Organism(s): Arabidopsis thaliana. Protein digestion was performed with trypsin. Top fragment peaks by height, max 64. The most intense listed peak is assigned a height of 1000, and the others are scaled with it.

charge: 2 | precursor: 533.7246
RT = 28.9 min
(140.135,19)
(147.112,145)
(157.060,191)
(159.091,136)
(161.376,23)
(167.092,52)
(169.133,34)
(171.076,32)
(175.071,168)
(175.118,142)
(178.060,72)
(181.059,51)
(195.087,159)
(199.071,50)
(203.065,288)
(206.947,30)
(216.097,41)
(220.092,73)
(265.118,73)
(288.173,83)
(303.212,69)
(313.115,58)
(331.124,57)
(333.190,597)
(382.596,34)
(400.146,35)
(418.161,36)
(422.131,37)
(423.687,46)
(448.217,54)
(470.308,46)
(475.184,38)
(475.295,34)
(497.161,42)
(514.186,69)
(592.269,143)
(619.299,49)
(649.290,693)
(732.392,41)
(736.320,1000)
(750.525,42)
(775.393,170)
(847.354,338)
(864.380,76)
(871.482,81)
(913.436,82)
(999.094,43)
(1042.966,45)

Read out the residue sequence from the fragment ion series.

Precursor m/z = 533.7246, charge = 2+, neutral mass = 1065.435 Da.

y ions read from the C-terminal end; the starting point is water plus a proton (19.018):
y1 147.112: +128.094 = K
y2 333.190: +186.078 = W
y3 448.217: +115.027 = D
y5 592.269: +144.052 = a gap that fits G + S (order open)
y6 649.290: +57.021 = G
y7 736.320: +87.030 = S
y8 864.380: +128.060 = Q
Last y ion to MH+: 202.06 = a gap that fits A + M, or C + V, or D + S (order open)

The b ions, taken from the N-terminus, build up from a proton (1.007):
b2 203.065: +202.058 = a gap that fits A + M, or C + V, or D + S (order open)
b3 331.124: +128.059 = Q

From these steps alone: [202.058]QSG[144.052]DWK.

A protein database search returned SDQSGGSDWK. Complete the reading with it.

SD weighs 202.059, for the gap of 202.058.
GS weighs 144.053, for the gap of 144.052.
Calculated mass 1065.436 Da; observed 1065.435 Da.

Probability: 99%
Identified fragments: {"736.320": "y7", "649.290": "y6", "333.190": "y2", "847.354": "y8-NH3", "203.065": "b2", "175.071": "a2", "147.112": "y1", "592.269": "y5", "159.091": "W immonium", "864.380": "y8", "514.186": "b6-H2O", "313.115": "b3-H2O", "331.124": "b3", "448.217": "y3", "423.687": "y8-H2O++", "216.097": "QS internal", "400.146": "b4-H2O"}